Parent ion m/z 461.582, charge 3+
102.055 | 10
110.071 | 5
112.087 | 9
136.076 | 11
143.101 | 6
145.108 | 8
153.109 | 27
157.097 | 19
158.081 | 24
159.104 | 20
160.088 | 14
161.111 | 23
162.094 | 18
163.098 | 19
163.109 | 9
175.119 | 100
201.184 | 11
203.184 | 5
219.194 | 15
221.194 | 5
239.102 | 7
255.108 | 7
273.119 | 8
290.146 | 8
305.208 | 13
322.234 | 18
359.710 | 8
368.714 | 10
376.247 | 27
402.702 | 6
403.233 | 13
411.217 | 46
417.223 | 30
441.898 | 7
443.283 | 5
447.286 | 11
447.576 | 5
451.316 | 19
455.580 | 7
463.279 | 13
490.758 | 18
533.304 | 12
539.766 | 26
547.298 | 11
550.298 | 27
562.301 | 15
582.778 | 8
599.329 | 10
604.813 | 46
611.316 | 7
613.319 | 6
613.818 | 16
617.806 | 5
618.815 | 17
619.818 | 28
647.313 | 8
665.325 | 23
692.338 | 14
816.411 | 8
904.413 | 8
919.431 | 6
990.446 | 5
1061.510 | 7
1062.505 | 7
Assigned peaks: y1 +R (175.119), y2 +D (290.146), y3 +L (403.233), y4 +F (550.298), y5 +D (665.325), y6^2 +R (411.217), b1 +(+304.21)-A (376.247), b2 +A (447.286), b4^2 +DR (359.710), b5^2 +D (417.223), b6^2 +F (490.758), b7^2 +L (547.298), b8^2 +D (604.813), y2-17 (273.119), y5-18 (647.313), y6-17^2 (402.702), y7-17 (919.431), b5-17 (816.411), p-18^3 (455.580), imm. R-17 (112.087)
Matches:
1. (+304.21)-AADRDFLDR, firm
Modified residues: an iTRAQ 8-plex tag on the N-terminus | Elemental formula: C52[13C]7H95N18[15N]O19 | Protein match: Plasma membrane ATPase (ATPase2-3A, B7GE53) | Taxon: Phaeodactylum tricornutum | Observed mass: 1381.724 Da | Order not fixed by the main ion series: none

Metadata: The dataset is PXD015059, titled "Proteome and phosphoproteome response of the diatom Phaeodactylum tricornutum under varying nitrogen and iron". Sample source (organism): Phaeodactylum tricornutum. Sample details: material: cells. The protease used was trypsin. Mass spectrometer: LTQ Orbitrap Velos.